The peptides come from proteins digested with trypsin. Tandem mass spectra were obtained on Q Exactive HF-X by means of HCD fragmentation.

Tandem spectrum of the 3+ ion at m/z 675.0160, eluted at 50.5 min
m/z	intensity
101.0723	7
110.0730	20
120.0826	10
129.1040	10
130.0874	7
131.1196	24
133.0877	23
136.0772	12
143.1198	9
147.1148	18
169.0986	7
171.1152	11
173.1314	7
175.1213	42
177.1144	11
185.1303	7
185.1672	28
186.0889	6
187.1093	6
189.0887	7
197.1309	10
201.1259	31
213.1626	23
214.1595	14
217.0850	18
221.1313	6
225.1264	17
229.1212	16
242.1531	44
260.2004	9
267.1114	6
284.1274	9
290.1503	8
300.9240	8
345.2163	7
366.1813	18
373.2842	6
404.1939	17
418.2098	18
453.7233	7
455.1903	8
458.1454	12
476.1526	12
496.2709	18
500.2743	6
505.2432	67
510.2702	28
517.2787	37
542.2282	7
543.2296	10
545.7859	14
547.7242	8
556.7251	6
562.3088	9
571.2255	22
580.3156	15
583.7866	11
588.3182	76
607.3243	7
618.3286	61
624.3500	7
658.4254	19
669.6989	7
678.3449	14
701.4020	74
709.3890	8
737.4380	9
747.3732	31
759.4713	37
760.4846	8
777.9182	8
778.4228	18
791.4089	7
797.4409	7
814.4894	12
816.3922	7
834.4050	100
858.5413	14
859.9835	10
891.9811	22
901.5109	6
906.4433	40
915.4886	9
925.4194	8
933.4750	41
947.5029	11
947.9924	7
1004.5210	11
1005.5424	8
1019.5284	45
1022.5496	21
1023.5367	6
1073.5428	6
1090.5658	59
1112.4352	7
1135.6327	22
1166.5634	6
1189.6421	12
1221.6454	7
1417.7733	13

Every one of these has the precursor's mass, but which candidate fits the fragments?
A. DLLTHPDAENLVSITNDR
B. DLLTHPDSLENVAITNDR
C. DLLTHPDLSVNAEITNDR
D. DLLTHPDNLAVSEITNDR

Answer: D
How many b and y ions match? 7 for A, 7 for B, 8 for C and 17 for D.

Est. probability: 99%
Peaks accounted for:
110.0730 → imm(H)
175.1213 → y1
201.1259 → a2
229.1212 → b2
290.1503 → y2
404.1939 → y3
453.7233 → b8²⁺
505.2432 → y4
510.2702 → b9²⁺
545.7859 → b10²⁺
562.3088 → b5-H2O
580.3156 → b5
607.3243 → y11-H2O²⁺
618.3286 → y5
747.3732 → y6
816.3922 → y7-H2O
834.4050 → y7
906.4433 → b8
933.4750 → y8
1004.5210 → y9
1019.5284 → b9
1073.5428 → b10-NH3
1090.5658 → b10
1189.6421 → b11